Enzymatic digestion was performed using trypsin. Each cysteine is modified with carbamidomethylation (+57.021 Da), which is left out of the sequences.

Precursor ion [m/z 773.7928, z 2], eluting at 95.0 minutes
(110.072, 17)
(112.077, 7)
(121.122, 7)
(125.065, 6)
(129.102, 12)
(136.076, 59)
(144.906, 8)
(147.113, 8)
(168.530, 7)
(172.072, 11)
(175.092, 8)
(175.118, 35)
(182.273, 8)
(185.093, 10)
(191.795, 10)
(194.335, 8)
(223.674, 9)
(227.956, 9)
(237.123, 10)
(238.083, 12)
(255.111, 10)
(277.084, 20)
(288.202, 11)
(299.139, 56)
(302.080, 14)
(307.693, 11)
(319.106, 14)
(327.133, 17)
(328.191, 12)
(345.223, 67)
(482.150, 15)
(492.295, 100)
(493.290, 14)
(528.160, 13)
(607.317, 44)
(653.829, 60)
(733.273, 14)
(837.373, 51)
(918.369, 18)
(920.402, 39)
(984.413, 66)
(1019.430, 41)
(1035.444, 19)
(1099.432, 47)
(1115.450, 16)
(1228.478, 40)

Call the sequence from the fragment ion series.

For precursor m/z 773.7928 and charge 2+: neutral mass 1545.571 Da.

y ladder, starting at 19.018 for water plus a proton, read from the C-terminus:
y1 175.118: +156.100 = R
y2 288.202: +113.084 = L/I
y3 345.223: +57.021 = G
y4 492.295: +147.072 = F
y5 607.317: +115.022 = D
y7 837.373: +230.056 = a gap consistent with D + D
y8 984.413: +147.040 = M(+15.99)
y9 1099.432: +115.019 = D
y10 1228.478: +129.046 = E
Intact peptide (MH+) less the final y ion: 318.10 = an unresolved gap

The b ladder begins at 1.007 (a proton) and is read from the N-terminus:
b2 172.072: +171.065 = a gap consistent with G + N
b3 319.106: +147.034 = M(+15.99)

The steps fix [171.065]M(ox)EDM(ox)[230.056]DFGLR, where a mass stands for residues that they leave open. Mass does not tell L from I, so L stands for either.

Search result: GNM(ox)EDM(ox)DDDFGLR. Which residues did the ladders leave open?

171.065 = GN (calculated 171.064)
230.056 = DD (calculated 230.054)
The whole peptide comes to 1545.571 Da, against 1545.571 measured.

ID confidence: secure, 99%
Explained peaks: [(175.118, "y1"), (288.202, "y2"), (345.223, "y3"), (492.295, "y4"), (607.317, "y5"), (837.373, "y7"), (984.413, "y8"), (1099.432, "y9"), (1228.478, "y10"), (172.072, "b2"), (319.106, "b3"), (302.080, "b3-NH3"), (277.084, "int(M(ox)E)")]